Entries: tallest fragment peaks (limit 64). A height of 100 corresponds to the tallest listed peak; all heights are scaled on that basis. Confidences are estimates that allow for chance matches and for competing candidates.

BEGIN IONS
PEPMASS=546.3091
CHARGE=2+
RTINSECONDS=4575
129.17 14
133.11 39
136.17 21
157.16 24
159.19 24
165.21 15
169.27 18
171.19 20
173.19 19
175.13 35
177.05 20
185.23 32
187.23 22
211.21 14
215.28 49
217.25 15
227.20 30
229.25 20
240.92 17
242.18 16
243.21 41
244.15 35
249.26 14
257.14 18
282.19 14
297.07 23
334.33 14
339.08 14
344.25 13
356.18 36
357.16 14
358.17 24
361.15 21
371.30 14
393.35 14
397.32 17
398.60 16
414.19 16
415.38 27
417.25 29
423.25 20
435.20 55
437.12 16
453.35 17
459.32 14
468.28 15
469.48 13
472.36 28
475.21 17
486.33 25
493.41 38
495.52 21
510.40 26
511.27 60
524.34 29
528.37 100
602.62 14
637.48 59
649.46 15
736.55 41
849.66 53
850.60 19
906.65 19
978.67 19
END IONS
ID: LELVLAYDR, 99%
Mods: none | Chemical formula: C50H82N12O15 | Error: +1.3 ppm | Cleavages seen: 7 of 8 | Species: Deinococcus radiodurans | Stretches of unproven order: Y7-D8
Matched peaks: 136.17 is immonium Y, 157.16 is y1-H2O, 175.13 is y1, 215.28 is a2, 243.21 is b2, 356.18 is b3, 453.35 is y3, 524.34 is y4, 637.48 is y5, 736.55 is y6, 849.66 is y7, 850.60 is y7 isotope, 978.67 is y8

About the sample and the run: Peptides were produced with trypsin as the protease. Which fragmentation method? HCD. Fragment tolerance: 0.5 m/z.